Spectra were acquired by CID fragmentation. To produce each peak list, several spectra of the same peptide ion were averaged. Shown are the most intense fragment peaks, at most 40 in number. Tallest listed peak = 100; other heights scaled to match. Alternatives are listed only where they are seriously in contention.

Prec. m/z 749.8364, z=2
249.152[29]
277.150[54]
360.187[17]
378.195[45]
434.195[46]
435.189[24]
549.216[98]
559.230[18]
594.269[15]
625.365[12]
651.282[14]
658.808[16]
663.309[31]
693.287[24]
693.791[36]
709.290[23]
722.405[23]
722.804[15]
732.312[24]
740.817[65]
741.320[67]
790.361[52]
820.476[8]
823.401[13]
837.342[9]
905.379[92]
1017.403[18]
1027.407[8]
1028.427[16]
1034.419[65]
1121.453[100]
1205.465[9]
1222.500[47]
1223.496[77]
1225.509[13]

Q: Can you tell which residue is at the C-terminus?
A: R = arginine.

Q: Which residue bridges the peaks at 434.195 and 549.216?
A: Measured gap 115.021 versus residue mass 115.027: a match to aspartate (D).

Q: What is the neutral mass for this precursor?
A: In daltons, 1497.658, from (m/z − 1.00728) × 2.

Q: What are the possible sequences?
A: IYTSEDQLDN(+0.98)GSR 99%

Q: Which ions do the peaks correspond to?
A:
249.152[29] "a2"
277.150[54] "b2"
360.187[17] "b3-H2O"
378.195[45] "b3"
434.195[46] "y4"
435.189[24] "none"
549.216[98] "y5"
559.230[18] "none"
594.269[15] "b5"
625.365[12] "none"
651.282[14] "none"
658.808[16] "none"
663.309[31] "none"
693.287[24] "y12(2+)"
693.791[36] "y12(2+) iso1"
709.290[23] "b6"
722.405[23] "none"
722.804[15] "none"
732.312[24] "none"
740.817[65] "precursor-H2O(2+)"
741.320[67] "precursor-NH3(2+)"
790.361[52] "y7"
820.476[8] "none"
823.401[13] "none"
837.342[9] "b7"
905.379[92] "y8"
1017.403[18] "y9-NH3"
1027.407[8] "none"
1028.427[16] "none"
1034.419[65] "y9"
1121.453[100] "y10"
1205.465[9] "y11-NH3"
1222.500[47] "y11"
1223.496[77] "none"
1225.509[13] "none"